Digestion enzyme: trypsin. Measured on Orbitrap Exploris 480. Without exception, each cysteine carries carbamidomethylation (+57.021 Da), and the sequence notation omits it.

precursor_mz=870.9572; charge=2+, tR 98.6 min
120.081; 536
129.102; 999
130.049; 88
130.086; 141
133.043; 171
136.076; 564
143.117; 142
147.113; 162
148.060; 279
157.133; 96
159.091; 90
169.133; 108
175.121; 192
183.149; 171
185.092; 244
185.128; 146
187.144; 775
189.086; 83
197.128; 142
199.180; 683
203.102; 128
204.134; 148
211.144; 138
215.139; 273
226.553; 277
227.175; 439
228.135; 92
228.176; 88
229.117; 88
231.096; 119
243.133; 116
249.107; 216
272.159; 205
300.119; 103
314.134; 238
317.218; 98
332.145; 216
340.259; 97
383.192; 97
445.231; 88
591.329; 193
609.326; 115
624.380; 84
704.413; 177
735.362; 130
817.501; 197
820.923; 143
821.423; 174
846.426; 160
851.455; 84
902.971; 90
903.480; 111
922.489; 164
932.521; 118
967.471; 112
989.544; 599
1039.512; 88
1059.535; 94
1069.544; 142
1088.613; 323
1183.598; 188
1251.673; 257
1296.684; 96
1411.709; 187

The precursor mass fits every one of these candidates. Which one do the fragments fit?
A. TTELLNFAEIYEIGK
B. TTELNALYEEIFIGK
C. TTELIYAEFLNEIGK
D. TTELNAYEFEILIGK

Answer: A
Matching the b and y ions to the spectrum gives 12 for A, 7 for B, 8 for C and 7 for D.

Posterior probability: 99%
Assigned peaks: 147.113 y1 +K, 204.134 y2 +G, 317.218 y3 +I, 609.326 y5 +YE, 851.455 y7 +EI, 922.489 y8 +A, 1069.544 y9 +F, 1183.598 y10 +N, 1296.684 y11 +L, 203.102 b2 +TT, 332.145 b3 +E, 445.231 b4 +L, 129.102 y1-H2O, 130.086 y1-NH3, 185.092 b2-H2O, 314.134 b3-H2O, 120.081 imm F, 136.076 imm Y